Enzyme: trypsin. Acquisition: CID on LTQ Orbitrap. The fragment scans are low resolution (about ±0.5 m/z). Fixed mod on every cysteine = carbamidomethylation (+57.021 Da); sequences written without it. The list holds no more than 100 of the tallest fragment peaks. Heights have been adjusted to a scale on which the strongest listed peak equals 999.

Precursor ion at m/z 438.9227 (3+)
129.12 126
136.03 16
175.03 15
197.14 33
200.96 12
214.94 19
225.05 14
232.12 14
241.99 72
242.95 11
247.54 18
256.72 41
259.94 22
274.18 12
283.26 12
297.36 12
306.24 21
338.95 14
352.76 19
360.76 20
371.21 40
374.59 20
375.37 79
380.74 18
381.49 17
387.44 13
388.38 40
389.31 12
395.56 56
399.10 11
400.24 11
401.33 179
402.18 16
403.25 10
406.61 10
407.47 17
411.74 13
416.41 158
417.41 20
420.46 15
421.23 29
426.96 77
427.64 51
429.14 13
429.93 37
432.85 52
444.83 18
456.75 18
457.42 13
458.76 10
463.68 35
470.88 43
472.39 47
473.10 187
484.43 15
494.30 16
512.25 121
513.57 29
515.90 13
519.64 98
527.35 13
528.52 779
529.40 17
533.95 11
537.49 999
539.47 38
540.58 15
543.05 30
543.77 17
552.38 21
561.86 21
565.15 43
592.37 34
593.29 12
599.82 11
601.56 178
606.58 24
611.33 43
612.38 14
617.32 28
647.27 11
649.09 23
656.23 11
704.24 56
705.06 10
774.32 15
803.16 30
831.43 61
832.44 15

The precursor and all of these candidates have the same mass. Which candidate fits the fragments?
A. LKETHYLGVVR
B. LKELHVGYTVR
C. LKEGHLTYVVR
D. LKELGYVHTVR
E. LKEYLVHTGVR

Option D, LKELGYVHTVR.

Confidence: 0.99
Annotated peaks: 306.24 (y5²⁺), 371.21 (b3), 401.33 (y10³⁺), 416.41 (y7²⁺), 470.88 (b8²⁺), 473.10 (y8²⁺), 512.25 (y4), 528.52 (y9-H2O²⁺), 537.49 (y9²⁺), 601.56 (y10²⁺), 611.33 (y5), 612.38 (y5 13C), 831.43 (y7), 832.44 (y7 13C)